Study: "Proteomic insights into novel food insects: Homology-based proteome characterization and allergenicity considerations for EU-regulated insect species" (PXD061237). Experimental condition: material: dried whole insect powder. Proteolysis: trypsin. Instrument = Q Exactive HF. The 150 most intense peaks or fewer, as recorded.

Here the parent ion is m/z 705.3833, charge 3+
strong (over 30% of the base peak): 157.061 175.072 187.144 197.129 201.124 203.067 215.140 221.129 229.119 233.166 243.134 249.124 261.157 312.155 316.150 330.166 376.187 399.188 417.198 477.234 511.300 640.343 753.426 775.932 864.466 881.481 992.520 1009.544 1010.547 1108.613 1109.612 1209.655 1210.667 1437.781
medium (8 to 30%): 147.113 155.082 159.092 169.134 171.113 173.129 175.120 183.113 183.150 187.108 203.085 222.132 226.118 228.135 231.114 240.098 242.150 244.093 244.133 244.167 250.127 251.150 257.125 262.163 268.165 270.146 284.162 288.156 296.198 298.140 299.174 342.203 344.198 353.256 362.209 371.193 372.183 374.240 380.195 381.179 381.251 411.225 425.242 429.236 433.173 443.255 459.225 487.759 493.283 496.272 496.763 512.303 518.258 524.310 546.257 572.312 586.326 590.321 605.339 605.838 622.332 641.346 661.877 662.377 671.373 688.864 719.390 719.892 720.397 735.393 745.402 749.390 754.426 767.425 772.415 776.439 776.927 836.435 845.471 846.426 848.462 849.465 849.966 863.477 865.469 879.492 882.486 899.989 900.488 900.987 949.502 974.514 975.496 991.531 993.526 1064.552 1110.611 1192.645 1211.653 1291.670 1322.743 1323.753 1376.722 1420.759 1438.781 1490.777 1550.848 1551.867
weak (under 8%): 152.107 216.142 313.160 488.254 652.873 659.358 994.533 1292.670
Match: SDLTFLDLTVQQIEHLNK
Match probability: 99%
Mods: none
Theoretical neutral mass: 2113.1055 Da
Mass error: +10.6 ppm
Explained intensity: 76%
Neutral mass: 2113.128 Da
Order not fixed by the main ion series: S1-D2
What each peak is:
147.11  y1
261.16  y2
374.24  y3
511.30  y4
640.34  y5
753.43  y6
881.48  y7
1009.54  y8
1108.61  y9
1209.66  y10
605.34  y10^2+
1322.74  y11
661.88  y11^2+
1437.78  y12
719.39  y12^2+
1550.85  y13
775.93  y13^2+
849.47  y14^2+
899.99  y15^2+
203.07  b2
316.15  b3
417.20  b4
244.13  y2-NH3
622.33  y5-H2O
863.48  y7-H2O
864.47  y7-NH3
991.53  y8-H2O
992.52  y8-NH3
496.27  y8-H2O^2+
496.76  y8-NH3^2+
652.87  y11-H2O^2+
767.43  y13-NH3^2+
298.14  b3-H2O
399.19  b4-H2O
546.26  b5-H2O
975.50  b17-H2O^2+
175.07  a2
288.16  a3
173.13  internal TV-CO
183.11  internal TV-H2O
187.14  internal LT-CO
197.13  internal LT-H2O
201.12  internal TV
215.14  internal LT
221.13  internal TF-CO
228.14  internal VQ
229.12  internal DL
231.11  internal TF-H2O
242.15  internal QI
243.13  internal IE
249.12  internal TF
251.15  internal HL
257.13  internal QQ
312.16  internal DLT-H2O
330.17  internal DLT
342.20  internal LDL
344.20  internal LTF-H2O
362.21  internal LTF
371.19  internal QIE
376.19  internal FLD
380.20  internal IEH
429.24  internal DLTV
477.23  internal DLTF
216.14  internal LT M+1
222.13  internal TF-CO M+1
250.13  internal TF M+1
262.16  y2 M+1
313.16  internal DLT-H2O M+1
512.30  y4 M+1
605.84  y10^2+ M+1
641.35  y5 M+1
662.38  y11^2+ M+1
719.89  y12^2+ M+1
720.40  y12^2+ M+2
754.43  y6 M+1
776.44  y13^2+ M+1
849.97  y14^2+ M+1
865.47  y7-NH3 M+1
882.49  y7 M+1
900.49  y15^2+ M+1
900.99  y15^2+ M+2
993.53  y8-NH3 M+1
994.53  y8-NH3 M+2
1010.55  y8 M+1
1109.61  y9 M+1
1110.61  y9 M+2
1210.67  y10 M+1
1323.75  y11 M+1
1438.78  y12 M+1